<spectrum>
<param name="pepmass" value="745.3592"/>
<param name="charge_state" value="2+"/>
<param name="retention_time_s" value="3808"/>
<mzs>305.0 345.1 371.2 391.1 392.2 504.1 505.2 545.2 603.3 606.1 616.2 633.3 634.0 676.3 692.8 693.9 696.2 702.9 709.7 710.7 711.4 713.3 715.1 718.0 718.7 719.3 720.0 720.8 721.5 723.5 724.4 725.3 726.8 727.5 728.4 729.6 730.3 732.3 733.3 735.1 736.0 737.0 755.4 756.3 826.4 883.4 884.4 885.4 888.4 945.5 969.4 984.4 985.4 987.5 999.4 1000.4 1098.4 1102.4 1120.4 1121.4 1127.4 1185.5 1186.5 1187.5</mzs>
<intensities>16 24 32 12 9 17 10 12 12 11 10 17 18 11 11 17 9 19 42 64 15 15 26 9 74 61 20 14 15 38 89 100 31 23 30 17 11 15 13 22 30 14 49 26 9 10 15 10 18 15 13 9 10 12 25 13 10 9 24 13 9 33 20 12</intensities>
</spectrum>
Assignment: [+57.0215]-SC[+57.0215]WDEPLSIAVR, probability 35%
What each peak is:
b2	305.0
y3	345.1
y5	545.2
b4	606.1
b5	735.1
y7	755.4
y7 M+1	756.3
y8	884.4
y8 M+1	885.4
y9	999.4
y9 M+1	1000.4
b9-H2O	1127.4
y10	1185.5
y10 M+1	1186.5

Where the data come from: Recorded for this sample: material: liver. The proteins had been digested by trypsin. The peptide ions were fragmented by CID. Fragment tolerance: 0.5 m/z.